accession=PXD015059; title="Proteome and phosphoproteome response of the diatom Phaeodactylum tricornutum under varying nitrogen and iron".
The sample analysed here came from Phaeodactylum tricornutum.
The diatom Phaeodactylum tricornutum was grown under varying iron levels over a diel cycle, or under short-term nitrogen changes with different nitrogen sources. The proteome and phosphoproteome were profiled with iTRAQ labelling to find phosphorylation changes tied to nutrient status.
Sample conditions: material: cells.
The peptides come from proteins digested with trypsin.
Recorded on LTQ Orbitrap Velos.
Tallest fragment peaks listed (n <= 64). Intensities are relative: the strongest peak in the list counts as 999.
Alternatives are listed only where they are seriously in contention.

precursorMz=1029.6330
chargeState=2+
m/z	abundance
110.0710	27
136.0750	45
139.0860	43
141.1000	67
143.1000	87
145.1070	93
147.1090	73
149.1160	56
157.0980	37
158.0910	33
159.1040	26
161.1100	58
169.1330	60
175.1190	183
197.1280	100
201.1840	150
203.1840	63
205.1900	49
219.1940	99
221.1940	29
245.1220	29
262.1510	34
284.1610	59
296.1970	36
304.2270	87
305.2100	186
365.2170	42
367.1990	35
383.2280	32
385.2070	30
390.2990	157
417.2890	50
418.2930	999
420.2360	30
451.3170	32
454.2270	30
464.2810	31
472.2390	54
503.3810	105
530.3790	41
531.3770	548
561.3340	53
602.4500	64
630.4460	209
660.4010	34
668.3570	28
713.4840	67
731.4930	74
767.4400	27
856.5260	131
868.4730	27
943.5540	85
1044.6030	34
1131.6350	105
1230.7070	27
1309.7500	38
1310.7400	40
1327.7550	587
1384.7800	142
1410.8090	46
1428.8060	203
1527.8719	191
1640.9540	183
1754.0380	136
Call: (itraq8)-LLVTPVSTSPVVSVLSR
Estimated confidence: near certain
Chemical formula: C86[13C]7H164N23[15N]O27
Precursor mass error: +5.4 ppm
Share of listed intensity explained: 73%
Stretches of unproven order: P10-V11, S13-L15
What each peak is:
175.1190: y1
262.1510: y2
561.3340: y5
660.4010: y6
856.5260: y8
943.5540: y9
1044.6030: y10
1131.6350: y11
1230.7070: y12
1327.7550: y13
1428.8060: y14
1527.8719: y15
1640.9540: y16
418.2930: b1
531.3770: b2
630.4460: b3
731.4930: b4
158.0910: y1-17
245.1220: y2-17
1309.7500: y13-18
1310.7400: y13-17
1410.8090: y14-18
713.4840: b4-18
390.2990: a1
503.3810: a2
602.4500: a3
169.1330: internal-PV-28
197.1280: internal-PV
284.1610: internal-PVS
296.1970: internal-PVV
383.2280: internal-SPVV
385.2070: internal-TPVS
472.2390: internal-PVSTS
305.2100: tag ion